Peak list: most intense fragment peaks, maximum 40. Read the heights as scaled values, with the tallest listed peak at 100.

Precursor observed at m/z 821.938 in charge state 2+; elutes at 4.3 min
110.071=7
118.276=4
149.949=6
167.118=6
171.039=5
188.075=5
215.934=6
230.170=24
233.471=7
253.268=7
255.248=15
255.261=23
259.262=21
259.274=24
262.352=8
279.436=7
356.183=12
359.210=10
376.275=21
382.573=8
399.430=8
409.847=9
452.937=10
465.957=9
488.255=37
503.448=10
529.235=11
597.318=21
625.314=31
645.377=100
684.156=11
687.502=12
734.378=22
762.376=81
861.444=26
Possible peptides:
1) [TMT6plex]-EEHHVHPGDK[TMT6plex] (99%)
Molecular formula: C66[13C]8H113N19[15N]2O21
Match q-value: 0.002
Protein: Dehydrin 2 (Dhn2, O04117)
Residues: 190-199
Protein's organism: Pisum sativum
Stretches of unproven order: P7-D9
Labelled peaks: 376.275 y1; 645.377 y4; 359.210 b1; 488.255 b2; 625.314 b3; 762.376 b4; 861.444 b5; 597.318 a3; 734.378 a4; 110.071 imm. H; 230.170 intact tag

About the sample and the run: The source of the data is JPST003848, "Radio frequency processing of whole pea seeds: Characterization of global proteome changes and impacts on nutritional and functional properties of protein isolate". The sample material stems from Lathyrus oleraceus subsp. oleraceus. Experimental condition: material: seed protein isolate. The digesting enzyme was trypsin. The spectra were recorded on Q Exactive.